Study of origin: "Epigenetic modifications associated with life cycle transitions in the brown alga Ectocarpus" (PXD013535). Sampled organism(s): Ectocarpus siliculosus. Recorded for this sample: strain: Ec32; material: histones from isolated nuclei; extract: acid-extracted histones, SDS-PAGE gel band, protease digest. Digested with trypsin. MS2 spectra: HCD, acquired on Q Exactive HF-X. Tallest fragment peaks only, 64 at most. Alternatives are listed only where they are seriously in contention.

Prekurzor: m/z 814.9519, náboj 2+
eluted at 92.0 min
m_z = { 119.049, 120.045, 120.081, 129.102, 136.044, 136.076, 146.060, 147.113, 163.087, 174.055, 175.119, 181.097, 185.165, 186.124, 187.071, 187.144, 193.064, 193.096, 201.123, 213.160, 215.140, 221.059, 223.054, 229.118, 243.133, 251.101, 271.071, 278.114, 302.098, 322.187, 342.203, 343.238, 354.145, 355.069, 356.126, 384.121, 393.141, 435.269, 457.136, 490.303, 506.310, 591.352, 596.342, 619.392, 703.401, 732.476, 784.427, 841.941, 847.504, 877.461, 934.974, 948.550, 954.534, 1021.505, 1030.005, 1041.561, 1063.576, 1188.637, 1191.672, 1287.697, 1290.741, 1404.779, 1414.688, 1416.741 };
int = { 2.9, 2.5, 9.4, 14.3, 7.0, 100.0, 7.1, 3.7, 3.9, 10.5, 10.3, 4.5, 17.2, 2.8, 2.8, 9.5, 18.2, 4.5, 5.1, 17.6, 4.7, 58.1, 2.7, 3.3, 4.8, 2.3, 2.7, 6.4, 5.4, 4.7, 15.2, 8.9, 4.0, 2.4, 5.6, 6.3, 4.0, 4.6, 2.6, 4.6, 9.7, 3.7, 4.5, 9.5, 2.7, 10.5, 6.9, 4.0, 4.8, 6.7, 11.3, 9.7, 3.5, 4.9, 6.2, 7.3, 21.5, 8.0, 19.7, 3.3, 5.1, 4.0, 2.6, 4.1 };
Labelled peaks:
147.11 y1
343.24 y3
490.30 y4
591.35 y5
954.53 y8
1041.56 y9
1188.64 y10
1287.70 y11
1416.74 y12
213.16 b2
342.20 b3
129.10 y1-H2O
185.17 a2
120.08 imm(F)
136.08 imm(Y)
Ranked matches: {"VLEVFSSYITFPVK": "near certain"}
Formula: C80H121N15O21
Precursor mass error: +1.9 ppm
Intensity explained: 38%
Cleavages seen: 9 of 13
Residues the ladder does not order: V1-L2, S7-I9, P12-V13